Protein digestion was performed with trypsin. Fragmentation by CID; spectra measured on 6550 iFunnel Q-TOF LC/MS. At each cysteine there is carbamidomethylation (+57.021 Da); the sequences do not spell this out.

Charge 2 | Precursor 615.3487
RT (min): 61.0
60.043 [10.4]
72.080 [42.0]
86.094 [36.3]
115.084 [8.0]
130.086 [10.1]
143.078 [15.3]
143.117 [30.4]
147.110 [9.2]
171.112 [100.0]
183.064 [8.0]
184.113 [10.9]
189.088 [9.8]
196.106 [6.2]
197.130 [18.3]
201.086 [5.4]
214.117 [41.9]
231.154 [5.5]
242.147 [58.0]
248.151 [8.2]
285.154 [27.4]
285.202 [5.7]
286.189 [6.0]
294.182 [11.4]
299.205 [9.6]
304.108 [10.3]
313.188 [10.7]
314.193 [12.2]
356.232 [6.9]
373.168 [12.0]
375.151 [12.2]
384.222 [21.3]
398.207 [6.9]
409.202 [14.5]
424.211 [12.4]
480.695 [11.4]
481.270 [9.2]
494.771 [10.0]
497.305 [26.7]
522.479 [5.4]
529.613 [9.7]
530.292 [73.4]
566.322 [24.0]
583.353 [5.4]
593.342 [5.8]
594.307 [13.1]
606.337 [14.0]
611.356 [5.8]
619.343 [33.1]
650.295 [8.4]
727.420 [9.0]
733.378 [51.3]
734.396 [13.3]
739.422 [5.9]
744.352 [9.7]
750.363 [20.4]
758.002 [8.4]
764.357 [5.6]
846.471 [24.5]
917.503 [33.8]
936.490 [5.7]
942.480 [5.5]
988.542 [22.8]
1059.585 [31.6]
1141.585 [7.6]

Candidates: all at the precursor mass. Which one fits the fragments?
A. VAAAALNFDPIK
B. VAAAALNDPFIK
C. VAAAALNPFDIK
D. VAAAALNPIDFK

D; VAAAALNPIDFK. How many b and y ions does each candidate match? 14 for A, 14 for B, 14 for C and 16 for D.

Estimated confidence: confident
Ion assignments: 72.080 V immonium, 86.094 L/I immonium, 130.086 y1-17, 143.117 a2, 147.110 y1, 171.112 b2, 214.117 internal AAA, 242.147 b3, 285.154 internal AAAA, 294.182 y2, 313.188 b4, 384.222 b5, 409.202 y3, 494.771 y9(2+), 497.305 b6, 530.292 y10(2+), 583.353 a7, 593.342 b7-18, 606.337 parent-18(2+), 611.356 b7, 619.343 y5, 733.378 y6, 846.471 y7, 917.503 y8, 988.542 y9, 1059.585 y10